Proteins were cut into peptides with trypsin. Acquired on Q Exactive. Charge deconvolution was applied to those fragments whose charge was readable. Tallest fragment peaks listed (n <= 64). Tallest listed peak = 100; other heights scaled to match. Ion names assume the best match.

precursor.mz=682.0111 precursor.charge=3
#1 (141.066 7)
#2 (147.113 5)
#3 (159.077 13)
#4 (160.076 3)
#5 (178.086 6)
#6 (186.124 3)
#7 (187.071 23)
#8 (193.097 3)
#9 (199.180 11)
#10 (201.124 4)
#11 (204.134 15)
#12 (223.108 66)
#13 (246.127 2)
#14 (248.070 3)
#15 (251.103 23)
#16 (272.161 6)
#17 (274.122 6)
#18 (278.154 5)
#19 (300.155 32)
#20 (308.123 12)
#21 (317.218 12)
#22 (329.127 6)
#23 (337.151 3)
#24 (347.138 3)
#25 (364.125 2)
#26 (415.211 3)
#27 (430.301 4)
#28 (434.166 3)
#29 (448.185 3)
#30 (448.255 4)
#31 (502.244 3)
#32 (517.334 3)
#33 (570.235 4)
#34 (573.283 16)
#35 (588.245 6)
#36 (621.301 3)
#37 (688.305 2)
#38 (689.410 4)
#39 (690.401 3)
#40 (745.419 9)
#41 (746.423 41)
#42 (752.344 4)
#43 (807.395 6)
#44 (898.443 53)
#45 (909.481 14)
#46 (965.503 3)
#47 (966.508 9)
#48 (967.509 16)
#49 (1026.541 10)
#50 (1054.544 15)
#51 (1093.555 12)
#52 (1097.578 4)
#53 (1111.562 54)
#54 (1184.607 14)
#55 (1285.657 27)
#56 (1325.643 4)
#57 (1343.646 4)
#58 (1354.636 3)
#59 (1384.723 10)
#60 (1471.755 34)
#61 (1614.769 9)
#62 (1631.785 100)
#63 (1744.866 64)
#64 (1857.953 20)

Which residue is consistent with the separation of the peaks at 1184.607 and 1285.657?
Measured gap 101.050 versus residue mass 101.048: a match to threonine (T).

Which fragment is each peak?
y(1) = 147.11, y(2) = 278.15, y(3) = 415.21, y(4) = 502.24, y(5) = 573.28, y(6) = 688.31, y(8) = 898.44, y(9) = 1026.54, y(10) = 1097.58, y(11) = 1184.61, y(12) = 1285.66, y(13) = 1384.72, y(15) = 1631.79, y(16) = 1744.87, y(17) = 1857.95, b(2) = 187.07, b(3) = 300.16, b(14) = 1471.76, y(15)-NH3 = 1614.77, y(15)-H2O++ = 807.40, a(2) = 159.08, a(3) = 272.16, int. VT = 201.12, int. IC(+57.02)-CO = 246.13, int. C(+57.02)S = 248.07, int. IC(+57.02) = 274.12, int. C(+57.02)SV-H2O = 329.13, int. C(+57.02)SV = 347.14, int. C(+57.02)SVT = 448.19, int. PLDASH = 621.30

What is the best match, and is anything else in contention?
GEIIC(+57.02)SVTSAKPLDASHMK
Confidence: high, 99%